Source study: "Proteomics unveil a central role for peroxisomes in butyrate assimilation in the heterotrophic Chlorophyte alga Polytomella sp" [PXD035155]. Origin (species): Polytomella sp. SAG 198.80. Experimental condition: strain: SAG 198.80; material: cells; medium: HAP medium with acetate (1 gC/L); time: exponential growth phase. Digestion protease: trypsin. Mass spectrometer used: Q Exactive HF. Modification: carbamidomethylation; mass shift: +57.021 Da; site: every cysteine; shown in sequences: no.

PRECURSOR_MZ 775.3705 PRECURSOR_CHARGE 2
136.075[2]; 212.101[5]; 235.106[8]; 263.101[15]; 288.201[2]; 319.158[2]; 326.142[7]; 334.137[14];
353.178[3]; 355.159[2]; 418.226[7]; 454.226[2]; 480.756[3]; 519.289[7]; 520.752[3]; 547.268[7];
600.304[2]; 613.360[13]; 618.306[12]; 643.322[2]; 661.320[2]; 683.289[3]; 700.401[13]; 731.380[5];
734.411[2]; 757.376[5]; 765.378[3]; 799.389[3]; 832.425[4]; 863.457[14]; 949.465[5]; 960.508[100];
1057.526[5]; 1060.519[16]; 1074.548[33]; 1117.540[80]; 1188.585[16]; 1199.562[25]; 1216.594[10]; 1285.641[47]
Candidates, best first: {"DFAVGGGNTLAEVGDK": "99%"}
Chemical formula: C66H104N18O25 | Precursor mass error: -10.0 ppm | Intensity explained: 32% | Cleavages seen: 8 of 15 | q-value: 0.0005 | Protein match: RNA helicase (PPAR00522_LOCUS9962, A0A7S0YFI4) | Stretches of unproven order: D1-F2, G6-L10, G14-K16
Identified fragments: 319.158 [y_3 +GDK], 418.226 [y_4 +V], 547.268 [y_5 +E], 618.306 [y_6 +A], 1060.519 [y_11], 1117.540 [y_12 +G], 263.101 [b_2 +DF], 334.137 [b_3 +A], 235.106 [a_2]